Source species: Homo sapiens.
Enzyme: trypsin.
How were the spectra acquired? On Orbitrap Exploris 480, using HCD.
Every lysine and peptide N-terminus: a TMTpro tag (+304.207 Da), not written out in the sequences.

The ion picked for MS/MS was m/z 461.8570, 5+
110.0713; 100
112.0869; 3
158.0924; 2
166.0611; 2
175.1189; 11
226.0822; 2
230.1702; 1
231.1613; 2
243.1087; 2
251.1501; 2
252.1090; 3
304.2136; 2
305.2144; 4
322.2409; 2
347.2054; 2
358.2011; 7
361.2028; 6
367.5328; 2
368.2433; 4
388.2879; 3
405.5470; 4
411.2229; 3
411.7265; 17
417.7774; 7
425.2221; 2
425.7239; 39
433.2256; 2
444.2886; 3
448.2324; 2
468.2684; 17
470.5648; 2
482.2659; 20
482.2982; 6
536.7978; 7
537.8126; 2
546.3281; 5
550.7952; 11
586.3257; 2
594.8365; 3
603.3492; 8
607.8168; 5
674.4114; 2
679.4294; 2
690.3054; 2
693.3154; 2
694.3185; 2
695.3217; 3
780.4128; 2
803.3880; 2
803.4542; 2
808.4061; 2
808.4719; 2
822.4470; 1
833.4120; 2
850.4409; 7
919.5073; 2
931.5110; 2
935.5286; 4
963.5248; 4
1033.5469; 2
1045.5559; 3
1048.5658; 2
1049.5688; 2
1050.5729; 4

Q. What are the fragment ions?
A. imm(H) = 110.0713; imm(R-NH3) = 112.0869; y1-NH3 = 158.0924; y1 = 175.1189; b1^2 = 231.1613; int. NQ = 243.1087; int. LH = 251.1501; int. HN = 252.1090; y2^2 = 304.2136; cleaved tag = 305.2144; b3^2 = 361.2028; b6^3 = 367.5328; y3^2 = 368.2433; b7^3 = 405.5470; y4^2 = 417.7774; b4^2 = 425.7239; b8^3 = 448.2324; b5^2 = 482.2659; y5^2 = 482.2982; y6-NH3^2 = 537.8126; y6^2 = 546.3281; b6^2 = 550.7952; y7-NH3^2 = 594.8365; y7^2 = 603.3492; b7^2 = 607.8168; a4 = 822.4470; b4-NH3 = 833.4120; b4 = 850.4409; a5 = 935.5286; b5 = 963.5248

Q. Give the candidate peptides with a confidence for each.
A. RMEELHNQEVQKR (prob. 0.99)

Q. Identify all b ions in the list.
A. b1, b3, b4, b5, b6, b7 and b8.

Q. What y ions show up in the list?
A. y1, y2, y3, y4, y5, y6 and y7.

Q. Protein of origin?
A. Non-POU domain-containing octamer-binding protein (NONO, Q15233), residues 325 to 337.

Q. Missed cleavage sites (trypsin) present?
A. 2, located after R1 and K12.